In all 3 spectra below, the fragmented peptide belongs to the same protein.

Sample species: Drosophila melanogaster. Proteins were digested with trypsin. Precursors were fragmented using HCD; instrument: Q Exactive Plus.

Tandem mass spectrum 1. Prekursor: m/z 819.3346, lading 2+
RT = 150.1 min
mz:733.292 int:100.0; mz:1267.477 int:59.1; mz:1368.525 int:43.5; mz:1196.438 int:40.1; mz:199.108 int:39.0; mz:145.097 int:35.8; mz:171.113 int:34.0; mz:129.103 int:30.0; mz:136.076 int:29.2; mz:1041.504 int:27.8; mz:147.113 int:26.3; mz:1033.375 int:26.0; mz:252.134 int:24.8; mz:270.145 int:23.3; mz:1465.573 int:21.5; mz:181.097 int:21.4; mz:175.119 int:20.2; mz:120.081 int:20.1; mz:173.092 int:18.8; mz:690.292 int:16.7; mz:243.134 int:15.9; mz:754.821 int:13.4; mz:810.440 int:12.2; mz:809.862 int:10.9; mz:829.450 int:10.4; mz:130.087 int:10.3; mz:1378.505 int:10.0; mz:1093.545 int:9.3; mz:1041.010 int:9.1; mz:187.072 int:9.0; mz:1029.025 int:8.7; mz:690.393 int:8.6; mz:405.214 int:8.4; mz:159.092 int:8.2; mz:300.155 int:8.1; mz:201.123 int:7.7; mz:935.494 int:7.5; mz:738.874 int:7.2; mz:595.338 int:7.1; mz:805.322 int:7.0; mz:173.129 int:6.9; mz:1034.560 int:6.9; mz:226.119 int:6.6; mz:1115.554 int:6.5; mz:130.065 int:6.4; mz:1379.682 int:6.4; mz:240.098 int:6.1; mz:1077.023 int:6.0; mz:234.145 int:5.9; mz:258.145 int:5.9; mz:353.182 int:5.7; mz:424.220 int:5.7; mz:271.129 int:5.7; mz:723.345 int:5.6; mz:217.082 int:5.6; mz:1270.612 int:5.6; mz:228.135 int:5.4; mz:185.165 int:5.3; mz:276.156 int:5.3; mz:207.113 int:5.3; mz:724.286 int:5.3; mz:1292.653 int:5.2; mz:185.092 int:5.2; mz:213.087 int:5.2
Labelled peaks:
147.11 y1
276.16 y2
690.29 y4
805.32 y5
1033.38 y6
1196.44 y7
1267.48 y8
1368.53 y9
1465.57 y10
733.29 y10++
173.09 b2
270.15 b3
129.10 y1-H2O
130.09 y1-NH3
258.15 y2-H2O
724.29 y10-H2O++
252.13 b3-H2O
353.18 b4-H2O
424.22 b5-H2O
145.10 a2
171.11 int. PT-CO
181.10 int. PT-H2O
199.11 int. PT
136.08 immonium Y
159.09 immonium W
Likeliest peptide: TAPTAYC[Nethylmaleimide]DC[Nethylmaleimide]WEK [0.99]

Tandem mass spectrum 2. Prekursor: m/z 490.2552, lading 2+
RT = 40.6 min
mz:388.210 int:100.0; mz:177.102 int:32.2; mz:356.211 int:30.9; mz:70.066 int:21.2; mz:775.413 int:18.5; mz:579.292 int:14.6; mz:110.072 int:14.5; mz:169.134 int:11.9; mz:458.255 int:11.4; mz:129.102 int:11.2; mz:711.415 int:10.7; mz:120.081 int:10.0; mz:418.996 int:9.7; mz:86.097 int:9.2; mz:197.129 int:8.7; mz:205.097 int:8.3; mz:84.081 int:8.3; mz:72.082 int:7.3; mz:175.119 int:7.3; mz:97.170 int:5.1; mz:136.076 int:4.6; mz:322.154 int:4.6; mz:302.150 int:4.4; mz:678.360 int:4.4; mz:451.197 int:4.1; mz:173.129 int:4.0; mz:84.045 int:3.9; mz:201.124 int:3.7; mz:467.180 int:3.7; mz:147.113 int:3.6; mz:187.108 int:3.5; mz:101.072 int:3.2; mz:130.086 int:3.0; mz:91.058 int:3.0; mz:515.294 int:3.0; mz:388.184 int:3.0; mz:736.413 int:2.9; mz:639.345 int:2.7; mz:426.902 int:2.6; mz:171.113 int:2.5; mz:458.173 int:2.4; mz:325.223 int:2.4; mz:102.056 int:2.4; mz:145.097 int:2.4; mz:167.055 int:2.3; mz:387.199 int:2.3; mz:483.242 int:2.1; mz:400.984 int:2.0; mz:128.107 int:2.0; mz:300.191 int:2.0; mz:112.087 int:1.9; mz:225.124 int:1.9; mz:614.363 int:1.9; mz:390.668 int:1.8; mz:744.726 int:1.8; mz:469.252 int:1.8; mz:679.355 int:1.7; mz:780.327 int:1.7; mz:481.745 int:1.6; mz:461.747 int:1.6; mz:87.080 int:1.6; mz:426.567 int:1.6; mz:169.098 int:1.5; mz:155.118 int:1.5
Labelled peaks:
175.12 y1
322.15 y2
451.20 y3
579.29 y4
678.36 y5
775.41 y6
388.21 y6++
461.75 y7++
205.10 b2
302.15 b3
387.20 y3-CH4SO
515.29 y4-CH4SO
614.36 y5-CH4SO
711.42 y6-CH4SO
356.21 y6-CH4SO++
177.10 a2
458.26 precursor-CH4SO++
481.75 precursor-NH3++
169.13 int. PV-CO
197.13 int. PV
325.22 int. PVK
70.07 immonium P
72.08 immonium V
84.05 immonium E-H2O
84.08 immonium K-NH3
102.06 immonium E
112.09 immonium R-NH3
120.08 immonium F
Likeliest peptide: GFPVKEM[Oxidation]R [0.99]

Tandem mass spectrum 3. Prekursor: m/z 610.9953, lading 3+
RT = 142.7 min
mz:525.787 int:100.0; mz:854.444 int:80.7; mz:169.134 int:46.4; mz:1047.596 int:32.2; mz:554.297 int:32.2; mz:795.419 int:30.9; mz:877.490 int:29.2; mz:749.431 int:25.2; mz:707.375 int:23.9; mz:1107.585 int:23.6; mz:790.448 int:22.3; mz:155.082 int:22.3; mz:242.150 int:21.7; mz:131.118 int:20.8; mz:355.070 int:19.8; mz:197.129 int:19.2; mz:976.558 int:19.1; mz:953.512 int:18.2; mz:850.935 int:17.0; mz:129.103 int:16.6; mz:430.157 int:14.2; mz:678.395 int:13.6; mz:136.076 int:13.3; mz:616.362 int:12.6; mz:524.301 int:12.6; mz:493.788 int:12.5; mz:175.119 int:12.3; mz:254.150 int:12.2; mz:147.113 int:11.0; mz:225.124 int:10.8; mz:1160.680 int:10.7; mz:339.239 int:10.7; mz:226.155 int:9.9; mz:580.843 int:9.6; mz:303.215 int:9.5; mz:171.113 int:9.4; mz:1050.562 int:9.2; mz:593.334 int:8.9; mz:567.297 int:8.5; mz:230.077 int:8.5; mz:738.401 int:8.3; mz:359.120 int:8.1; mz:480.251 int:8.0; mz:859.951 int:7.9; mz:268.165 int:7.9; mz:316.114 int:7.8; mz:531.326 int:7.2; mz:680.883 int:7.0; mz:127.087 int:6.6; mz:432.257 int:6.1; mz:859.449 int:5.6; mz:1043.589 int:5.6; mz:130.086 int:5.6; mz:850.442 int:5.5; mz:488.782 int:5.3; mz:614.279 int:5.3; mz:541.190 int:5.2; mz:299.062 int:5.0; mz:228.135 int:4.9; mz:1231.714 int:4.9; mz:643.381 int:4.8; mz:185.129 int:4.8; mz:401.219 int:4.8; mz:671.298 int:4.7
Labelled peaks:
175.12 y1
303.22 y2
432.26 y3
531.33 y4
678.40 y5
749.43 y6
877.49 y7
976.56 y8
488.78 y8++
1047.60 y9
524.30 y9++
1160.68 y10
580.84 y10++
1231.71 y11
616.36 y11++
680.88 y12++
738.40 y13++
795.42 y14++
859.45 y15++
242.15 b2
671.30 b6
850.44 y15-H2O++
850.94 y15-NH3++
225.12 b2-NH3
316.11 int. DEA
359.12 int. NDE
430.16 int. NDEA
859.95 y15++ 13C
Likeliest peptide: IQNDEAIAVQAFVEKR [0.99]
Likely also present: IGPVFNIM[Oxidation]SVK/2 at m/z 610.84, with y1 147.11, b2 171.11, b3 268.17, y4 480.25, y5 593.33, y6 707.38, y7 854.44, y8 953.51, y9 1050.56, y10 1107.59

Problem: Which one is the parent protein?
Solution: E3 ubiquitin-protein ligase hyd (hyd, P51592).